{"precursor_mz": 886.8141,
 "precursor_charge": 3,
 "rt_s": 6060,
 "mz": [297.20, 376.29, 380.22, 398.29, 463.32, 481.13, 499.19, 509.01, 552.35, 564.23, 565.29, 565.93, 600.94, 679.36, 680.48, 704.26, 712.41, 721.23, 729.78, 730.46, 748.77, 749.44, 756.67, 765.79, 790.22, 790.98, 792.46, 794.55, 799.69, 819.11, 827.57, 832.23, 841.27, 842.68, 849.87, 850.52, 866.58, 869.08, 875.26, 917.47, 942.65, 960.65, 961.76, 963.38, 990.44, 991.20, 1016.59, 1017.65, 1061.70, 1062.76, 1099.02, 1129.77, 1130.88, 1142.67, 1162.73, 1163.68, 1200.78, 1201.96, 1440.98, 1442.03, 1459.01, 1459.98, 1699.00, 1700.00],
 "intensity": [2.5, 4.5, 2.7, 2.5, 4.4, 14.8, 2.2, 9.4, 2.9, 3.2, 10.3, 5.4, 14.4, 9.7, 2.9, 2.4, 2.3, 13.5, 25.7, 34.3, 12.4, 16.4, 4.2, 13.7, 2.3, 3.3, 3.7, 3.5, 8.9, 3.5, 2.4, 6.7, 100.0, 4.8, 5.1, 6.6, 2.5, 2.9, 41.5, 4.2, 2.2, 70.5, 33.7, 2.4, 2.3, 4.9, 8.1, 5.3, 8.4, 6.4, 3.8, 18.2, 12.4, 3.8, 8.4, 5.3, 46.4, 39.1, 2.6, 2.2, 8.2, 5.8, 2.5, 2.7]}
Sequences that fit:
1. (tmt)-QAETEEVIAPQATTPAIDTSK(tmt), 0.99
PTMs: a TMT 6/10/11-plex tag on the N-terminus and a TMT 6/10/11-plex tag on K21; Formula: C109[13C]8H194N26[15N]2O41; Calculated mass: 2657.4165 Da; Precursor error: +1.5 ppm; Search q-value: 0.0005; Peptide ends: one end was not made by the enzyme; Residues whose order the peaks leave open: Q1-E6, P10-A12, P15-A16, D18-T19
Peak identities: y1 +K(tmt) = 376.29, y2 +S = 463.32, y4 +DT = 679.36, y5 +I = 792.46, y7 +PA = 960.65, y7(2+) = 481.13, y8 +T = 1061.70, y9 +T = 1162.73, y12 +PQA = 1459.01, y12(2+) = 729.78, y13(2+) +A = 765.79, b6 = 917.47, b7 +V = 1016.59, b7(2+) = 509.01, b8 +I = 1129.77, b8(2+) = 565.29, b9 +A = 1200.78, b9(2+) = 600.94, b12(2+) +PQA = 748.77, b13(2+) +T = 799.69, b14 +T = 1699.00, y7-18 = 942.65, y12-18(2+) = 721.23, y13-18(2+) = 756.67, b14-18(2+) = 841.27, y4 13C = 680.48, y7 13C = 961.76, b7 13C = 1017.65, y8 13C = 1062.76, b8 13C = 1130.88, y9 13C = 1163.68, b9 13C = 1201.96, y12 13C = 1459.98, b14 13C = 1700.00

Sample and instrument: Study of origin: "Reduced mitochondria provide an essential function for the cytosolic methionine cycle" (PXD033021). The sample originates from Paratrimastix pyriformis. Sample details: material: cells; tmt channels: differential centrifugation subcellular fractions (LOPIT). Cleaved with trypsin. Instrument = Orbitrap Fusion; fragmentation = CID. The fragment scans are low resolution (about ±0.5 m/z).